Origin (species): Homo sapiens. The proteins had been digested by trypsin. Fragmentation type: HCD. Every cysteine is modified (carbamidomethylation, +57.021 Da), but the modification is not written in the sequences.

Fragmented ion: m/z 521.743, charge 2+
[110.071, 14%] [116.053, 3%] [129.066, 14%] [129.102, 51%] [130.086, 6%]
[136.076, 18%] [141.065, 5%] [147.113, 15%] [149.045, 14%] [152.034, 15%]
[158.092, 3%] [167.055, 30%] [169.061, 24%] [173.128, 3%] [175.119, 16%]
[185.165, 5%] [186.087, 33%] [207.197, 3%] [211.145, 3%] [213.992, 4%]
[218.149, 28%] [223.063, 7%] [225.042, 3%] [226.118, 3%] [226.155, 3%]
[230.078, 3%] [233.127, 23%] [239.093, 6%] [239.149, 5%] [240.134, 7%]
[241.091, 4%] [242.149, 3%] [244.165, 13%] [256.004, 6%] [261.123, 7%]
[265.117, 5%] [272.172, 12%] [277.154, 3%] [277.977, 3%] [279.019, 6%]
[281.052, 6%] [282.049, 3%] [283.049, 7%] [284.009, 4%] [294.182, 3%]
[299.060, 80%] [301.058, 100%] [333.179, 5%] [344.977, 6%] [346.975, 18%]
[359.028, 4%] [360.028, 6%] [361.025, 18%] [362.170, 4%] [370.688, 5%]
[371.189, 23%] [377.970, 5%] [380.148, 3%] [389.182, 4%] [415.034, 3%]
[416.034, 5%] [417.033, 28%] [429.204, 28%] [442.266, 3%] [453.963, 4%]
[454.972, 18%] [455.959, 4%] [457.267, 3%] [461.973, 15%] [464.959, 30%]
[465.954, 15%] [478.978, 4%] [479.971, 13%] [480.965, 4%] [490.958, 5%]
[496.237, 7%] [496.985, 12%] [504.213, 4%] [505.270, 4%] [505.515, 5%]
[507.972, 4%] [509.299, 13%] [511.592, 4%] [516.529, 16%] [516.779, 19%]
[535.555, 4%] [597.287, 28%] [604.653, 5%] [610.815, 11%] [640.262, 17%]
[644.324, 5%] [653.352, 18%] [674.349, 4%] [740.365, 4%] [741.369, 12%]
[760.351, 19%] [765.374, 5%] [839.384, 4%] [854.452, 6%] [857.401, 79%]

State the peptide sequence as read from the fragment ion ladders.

With a charge of 2+, the precursor at m/z 521.743 amounts to 1041.471 Da as a neutral molecule.

From a start of water plus a proton (19.018), the y ions read from the C-terminal end:
y1 147.113: +128.095 = K
y2 218.149: +71.036 = A
y3 333.179: +115.030 = D
y4 496.237: +163.058 = Y
y5 597.287: +101.050 = T
y6 760.351: +163.064 = Y
y7 857.401: +97.050 = P
From the last y ion up to MH+: 185.08 = perhaps A + N, or G + Q (order unknown)

Together the steps give <gap 185.08>PYTYDAK, with each open stretch written as its mass.

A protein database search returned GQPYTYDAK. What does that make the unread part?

- GQ: calculated 185.080, observed 185.08
The peptide's calculated mass is 1041.477 Da.

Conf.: almost certain
Peak assignments:
  147.113 y_1 +K
  218.149 y_2 +A
  333.179 y_3 +D
  496.237 y_4 +Y
  597.287 y_5 +T
  760.351 y_6 +Y
  857.401 y_7 +P
  429.204 y_7 2+
  186.087 b_2 +GQ
  129.102 y_1-H2O
  130.086 y_1-NH3
  839.384 y_7-H2O
  169.061 b_2-NH3
  158.092 a_2
  362.170 int(PYT)
  380.148 int(TYD)
  389.182 int(QPY)
  640.262 int(PYTYD)
  136.076 imm. Y